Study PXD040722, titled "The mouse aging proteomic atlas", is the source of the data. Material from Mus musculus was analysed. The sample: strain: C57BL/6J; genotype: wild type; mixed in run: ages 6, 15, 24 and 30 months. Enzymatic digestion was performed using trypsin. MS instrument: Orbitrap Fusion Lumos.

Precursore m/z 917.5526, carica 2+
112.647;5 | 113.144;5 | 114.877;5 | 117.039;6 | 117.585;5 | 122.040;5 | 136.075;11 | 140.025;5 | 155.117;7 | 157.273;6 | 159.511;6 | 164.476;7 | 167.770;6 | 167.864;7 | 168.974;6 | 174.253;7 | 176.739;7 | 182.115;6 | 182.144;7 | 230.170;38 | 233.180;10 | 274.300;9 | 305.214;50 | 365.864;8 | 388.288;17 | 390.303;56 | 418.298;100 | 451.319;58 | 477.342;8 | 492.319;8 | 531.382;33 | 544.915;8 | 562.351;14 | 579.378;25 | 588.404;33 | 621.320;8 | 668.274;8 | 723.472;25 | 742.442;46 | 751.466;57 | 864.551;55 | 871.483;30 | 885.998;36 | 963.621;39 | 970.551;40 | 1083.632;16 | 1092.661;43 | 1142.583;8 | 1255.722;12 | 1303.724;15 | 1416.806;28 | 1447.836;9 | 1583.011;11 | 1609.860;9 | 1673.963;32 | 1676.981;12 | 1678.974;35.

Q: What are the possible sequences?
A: [TMTpro]-ILGYIVEYQK[TMTpro] (almost certain)

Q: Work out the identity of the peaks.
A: 136.08 immonium Y, 305.21 cleaved tag, 390.30 a1, 418.30 b1, 451.32 y1, 531.38 b2, 562.35 y2-NH3, 579.38 y2, 588.40 b3, 723.47 a4, 742.44 y3, 751.47 b4, 864.55 b5, 871.48 y4, 963.62 b6, 970.55 y5, 1083.63 y6, 1092.66 b7, 1255.72 b8, 1303.72 y8, 1416.81 y9

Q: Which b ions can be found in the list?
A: b1, b2, b3, b4, b5, b6, b7 and b8.

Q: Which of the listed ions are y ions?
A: y1, y2, y3, y4, y5, y6, y8 and y9.

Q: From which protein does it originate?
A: Titin (Ttn, A2ASS6), residues 18933 to 18942.

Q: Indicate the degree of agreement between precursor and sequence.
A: Compared with the calculated m/z (917.5521), the error amounts to +0.5 ppm.